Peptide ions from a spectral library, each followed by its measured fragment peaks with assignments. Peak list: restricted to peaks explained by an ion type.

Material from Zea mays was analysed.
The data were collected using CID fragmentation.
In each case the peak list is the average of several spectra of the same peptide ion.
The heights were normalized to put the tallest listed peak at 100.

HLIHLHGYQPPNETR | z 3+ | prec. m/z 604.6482
```text
	1061.486 27 [y(9)]
	971.507 9 [b(8)]
	841.402 20 [y(7)]
	837.926 21 [y(14)++]
	824.377 9 [y(7)-NH3]
	781.387 27 [y(13)++]
	751.420 7 [b(6)]
	713.347 100 [y(6)]
	616.295 33 [y(5)]
	614.368 17 [b(5)]
	599.775 14 [y(10)++]
	599.294 19 [p-NH3+++ 13C]
	598.961 13 [p-NH3+++]
	586.374 11 [a(5)]
	550.284 34 [b(9)++]
	486.255 13 [b(8)++]
	223.150 12 [a(2)]
```
Match probability: 99%

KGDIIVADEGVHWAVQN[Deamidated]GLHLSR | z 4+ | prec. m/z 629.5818
```text
	1097.572 35 [b(11)]
	1024.546 19 [y(9)]
	1002.509 21 [b(19)++]
	998.498 21 [b(10)]
	985.982 20 [y(18)-H2O++]
	945.458 46 [y(17)++]
	936.952 13 [b(18)-H2O++]
	926.471 20 [y(8) 13C]
	925.476 19 [y(8)]
	909.933 15 [y(16)++]
	812.441 43 [b(8)]
	797.416 100 [y(7)]
	795.907 26 [b(15)++]
	794.433 15 [b(8)-H2O]
	780.398 17 [y(7)-NH3]
	700.848 14 [y(12)-H2O++]
	682.390 37 [y(6)]
	641.329 37 [y(11)++]
	626.384 32 [b(6)]
	625.570 47 [p-NH3++++ 13C]
	625.315 66 [p-NH3++++]
	625.065 25 [p-H2O++++]
	617.811 49 [b(12)++]
	568.618 48 [y(15)+++]
	527.312 28 [b(5)]
	454.737 27 [y(8)-NH3++]
	454.233 26 [y(8)-H2O++]
	414.230 27 [b(4)]
	375.237 34 [y(3)]
	284.114 16 [b(3)-NH3]
	201.122 18 [internal LS]
```
Match probability: 99%

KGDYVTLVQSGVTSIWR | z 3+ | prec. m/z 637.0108
```text
	1148.578 11 [b(11)]
	1033.530 34 [y(9)]
	1016.506 17 [y(9)-NH3]
	1015.521 8 [y(9)-H2O]
	1004.529 16 [b(9)]
	905.471 86 [y(8)]
	876.470 73 [b(8)]
	858.460 7 [b(8)-H2O]
	848.473 10 [a(8)]
	818.441 61 [y(7)]
	777.403 100 [b(7)]
	761.419 27 [y(6)]
	759.393 14 [b(7)-H2O]
	749.408 15 [a(7)]
	664.320 37 [b(6)]
	662.352 96 [y(5)]
	646.310 27 [b(6)-H2O]
	565.787 11 [b(11)-H2O++]
	563.273 19 [b(5)]
	561.306 36 [y(4)]
	508.261 14 [y(9)-H2O++]
	502.767 13 [b(9)++]
	474.274 14 [y(3)]
	464.206 8 [b(4)]
	361.191 10 [y(2)]
```
Match probability: 99%